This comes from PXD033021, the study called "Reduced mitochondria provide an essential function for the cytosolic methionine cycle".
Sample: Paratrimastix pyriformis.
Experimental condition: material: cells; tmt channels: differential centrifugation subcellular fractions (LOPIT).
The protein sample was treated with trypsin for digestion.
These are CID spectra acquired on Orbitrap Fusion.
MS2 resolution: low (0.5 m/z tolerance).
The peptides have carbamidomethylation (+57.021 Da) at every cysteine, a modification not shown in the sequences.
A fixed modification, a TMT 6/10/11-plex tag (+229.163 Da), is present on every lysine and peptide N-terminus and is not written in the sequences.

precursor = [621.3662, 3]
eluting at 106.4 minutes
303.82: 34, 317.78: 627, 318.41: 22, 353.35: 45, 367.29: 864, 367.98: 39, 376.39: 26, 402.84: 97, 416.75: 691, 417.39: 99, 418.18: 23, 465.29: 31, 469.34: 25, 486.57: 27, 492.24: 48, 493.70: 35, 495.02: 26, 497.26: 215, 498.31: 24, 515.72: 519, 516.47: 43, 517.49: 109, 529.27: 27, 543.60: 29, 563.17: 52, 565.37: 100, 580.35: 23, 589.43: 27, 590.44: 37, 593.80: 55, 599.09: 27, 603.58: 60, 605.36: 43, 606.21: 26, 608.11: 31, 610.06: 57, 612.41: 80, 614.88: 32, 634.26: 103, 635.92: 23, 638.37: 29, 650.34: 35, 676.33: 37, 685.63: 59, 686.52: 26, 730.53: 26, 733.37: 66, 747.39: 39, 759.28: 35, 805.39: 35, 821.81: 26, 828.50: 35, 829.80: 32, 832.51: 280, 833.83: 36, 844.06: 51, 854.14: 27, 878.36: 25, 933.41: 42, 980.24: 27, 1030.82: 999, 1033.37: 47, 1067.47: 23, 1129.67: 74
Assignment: APVHVVPGAEIAFIGR
Reliability: high
Next best: none
Theoretical neutral mass: 1861.0777 Da
Error: -0.5 ppm
Intensity explained: 75%
Cleavages seen: 9 of 15
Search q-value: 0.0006
Neutral mass: 1861.077 Da
Assignments:
- b4²⁺, 317.78
- b5²⁺, 367.29
- b6²⁺, 416.75
- a3, 469.34
- y4, 492.24
- b3, 497.26
- b3 M+1, 498.31
- y10²⁺, 515.72
- b9²⁺, 529.27
- y5, 563.17
- y11²⁺, 565.37
- b10²⁺, 593.80
- y12²⁺, 614.88
- b4, 634.26
- b11²⁺, 650.34
- y6, 676.33
- b5, 733.37
- y7, 805.39
- b6, 832.51
- y9, 933.41
- y10, 1030.82
- y11, 1129.67